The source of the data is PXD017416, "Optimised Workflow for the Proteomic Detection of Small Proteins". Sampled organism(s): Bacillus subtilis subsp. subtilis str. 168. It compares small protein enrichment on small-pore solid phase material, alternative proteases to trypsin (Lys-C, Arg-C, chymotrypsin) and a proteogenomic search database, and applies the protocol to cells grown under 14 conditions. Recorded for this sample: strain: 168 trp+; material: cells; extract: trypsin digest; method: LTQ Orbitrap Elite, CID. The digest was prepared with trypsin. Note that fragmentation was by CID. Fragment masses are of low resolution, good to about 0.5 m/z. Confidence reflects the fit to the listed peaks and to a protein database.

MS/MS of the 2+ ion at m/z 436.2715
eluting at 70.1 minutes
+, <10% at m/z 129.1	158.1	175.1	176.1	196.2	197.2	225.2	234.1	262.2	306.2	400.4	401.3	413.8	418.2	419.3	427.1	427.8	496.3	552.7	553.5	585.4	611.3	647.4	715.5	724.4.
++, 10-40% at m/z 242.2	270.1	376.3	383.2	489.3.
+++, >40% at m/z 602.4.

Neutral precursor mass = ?
M = (m/z − 1.00728) × 2 = 870.528 Da.

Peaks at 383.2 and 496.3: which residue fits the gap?
With a residue mass of 113.1, leucine or isoleucine (L/I) matches the gap of 113.1.

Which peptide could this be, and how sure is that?
[Carbamidomethyl]-VLLLNSR (0.85) / anything else (0.15)

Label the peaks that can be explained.
175.1 (y1 +R) | 262.2 (y2 +S) | 376.3 (y3 +N) | 489.3 (y4 +L) | 602.4 (y5 +L) | 715.5 (y6 +L) | 270.1 (b2 +[Carbamidomethyl]-VL) | 383.2 (b3 +L) | 496.3 (b4 +L) | 129.1 (a1) | 242.2 (a2)